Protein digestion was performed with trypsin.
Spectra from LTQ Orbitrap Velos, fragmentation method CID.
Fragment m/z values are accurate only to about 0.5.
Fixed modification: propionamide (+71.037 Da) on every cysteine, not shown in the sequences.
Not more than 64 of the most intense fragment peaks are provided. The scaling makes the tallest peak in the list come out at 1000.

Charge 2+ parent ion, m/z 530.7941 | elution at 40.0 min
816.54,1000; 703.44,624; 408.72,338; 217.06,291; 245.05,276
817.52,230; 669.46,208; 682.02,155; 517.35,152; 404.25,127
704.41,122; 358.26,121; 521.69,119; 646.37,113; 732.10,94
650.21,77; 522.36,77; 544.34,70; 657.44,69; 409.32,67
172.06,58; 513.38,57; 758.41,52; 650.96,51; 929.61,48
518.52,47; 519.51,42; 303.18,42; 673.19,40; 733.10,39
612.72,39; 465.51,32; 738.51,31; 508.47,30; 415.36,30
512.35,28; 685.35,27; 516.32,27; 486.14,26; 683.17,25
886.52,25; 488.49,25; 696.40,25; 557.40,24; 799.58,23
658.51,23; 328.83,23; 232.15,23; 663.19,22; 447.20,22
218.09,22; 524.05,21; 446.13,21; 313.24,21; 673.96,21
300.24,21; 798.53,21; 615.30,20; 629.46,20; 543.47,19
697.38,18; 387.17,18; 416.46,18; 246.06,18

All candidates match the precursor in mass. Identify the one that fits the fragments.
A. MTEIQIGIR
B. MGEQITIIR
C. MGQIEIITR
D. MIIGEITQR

Which one? D, MIIGEITQR.

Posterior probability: 99%
Explained peaks: 217.06 -> a2, 245.05 -> b2, 303.18 -> y2, 358.26 -> b3, 404.25 -> y3, 408.72 -> y7^2, 415.36 -> b4, 516.32 -> a5, 517.35 -> y4, 518.52 -> y4 M+1, 521.69 -> p-H2O^2, 544.34 -> b5, 646.37 -> y5, 657.44 -> b6, 658.51 -> b6 M+1, 685.35 -> y6-H2O, 703.44 -> y6, 704.41 -> y6 M+1, 758.41 -> b7, 798.53 -> y7-H2O, 816.54 -> y7, 817.52 -> y7 M+1, 886.52 -> b8, 929.61 -> y8